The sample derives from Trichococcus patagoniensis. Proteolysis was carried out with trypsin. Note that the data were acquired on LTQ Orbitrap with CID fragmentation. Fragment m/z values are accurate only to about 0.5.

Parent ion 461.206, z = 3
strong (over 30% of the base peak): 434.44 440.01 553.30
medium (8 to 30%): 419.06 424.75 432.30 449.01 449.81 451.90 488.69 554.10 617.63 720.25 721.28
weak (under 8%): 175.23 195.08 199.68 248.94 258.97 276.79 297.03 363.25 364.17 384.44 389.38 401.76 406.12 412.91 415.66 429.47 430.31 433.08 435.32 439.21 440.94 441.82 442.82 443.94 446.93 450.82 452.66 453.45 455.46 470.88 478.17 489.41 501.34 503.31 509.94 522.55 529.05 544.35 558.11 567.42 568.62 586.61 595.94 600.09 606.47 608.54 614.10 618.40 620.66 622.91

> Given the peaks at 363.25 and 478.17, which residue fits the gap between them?
The interval measures 114.92 and matches aspartate (D), residue mass 115.03.

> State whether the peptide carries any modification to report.
Yes: oxidation on M1.

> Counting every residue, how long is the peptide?
11 residues long.

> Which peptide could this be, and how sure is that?
M[Oxidation]EEINRDDSTR
Assignment confidence: 0.99

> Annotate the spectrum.
y3 363.25, y3 isotope 364.17, b3 406.12, y7 2+ 432.30, y4 478.17, y8 2+ 488.69, y9 2+ 553.30, y10 2+ 617.63

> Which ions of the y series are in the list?
y3, y4, y7, y8, y9 and y10.

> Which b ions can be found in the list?
b3.

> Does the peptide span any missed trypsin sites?
Missed cleavage count: 1; located after R6.

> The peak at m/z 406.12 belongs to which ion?
At m/z 406.12: b3, corresponding to the first 3 residues (MEE), charge 1+.